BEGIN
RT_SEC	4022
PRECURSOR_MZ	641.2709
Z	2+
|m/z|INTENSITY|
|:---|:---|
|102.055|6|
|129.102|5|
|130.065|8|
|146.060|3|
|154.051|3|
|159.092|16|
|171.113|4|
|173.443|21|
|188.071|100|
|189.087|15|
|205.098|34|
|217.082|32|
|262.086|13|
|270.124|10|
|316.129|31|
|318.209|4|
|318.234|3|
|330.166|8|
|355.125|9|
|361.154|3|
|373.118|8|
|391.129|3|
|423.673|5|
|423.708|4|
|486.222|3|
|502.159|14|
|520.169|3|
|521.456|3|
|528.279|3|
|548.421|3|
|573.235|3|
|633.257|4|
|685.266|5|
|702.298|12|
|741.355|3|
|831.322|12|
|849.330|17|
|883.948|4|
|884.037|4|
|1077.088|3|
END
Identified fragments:
205.098,y(1)
217.082,b(2)
330.166,b(3)
702.298,b(6)
849.330,b(7)
316.129,y(2)-H2O
685.266,b(6)-NH3
831.322,b(7)-H2O
189.087,a(2)
262.086,internal NM[Oxidation]
361.154,internal NM[Oxidation]V
373.118,internal ENM[Oxidation]-H2O
391.129,internal ENM[Oxidation]
486.222,internal IEEN
520.169,internal EENM[Oxidation]
102.055,immonium E
159.092,immonium W
Top candidate: SEIEENM[Oxidation]VEW
P(correct): 99%
Monoisotopic mass: 1280.5231 Da; Mass error: +3.2 ppm; Matched intensity: 50%; Bond coverage: 5 of 9; Observed mass: 1280.527 Da; Order taken from the database: S1-E2, E4-N6, V8-E9

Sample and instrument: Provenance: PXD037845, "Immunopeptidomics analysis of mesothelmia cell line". organism=Homo sapiens. No protease was used to prepare these peptides. The instrument used was Orbitrap Fusion.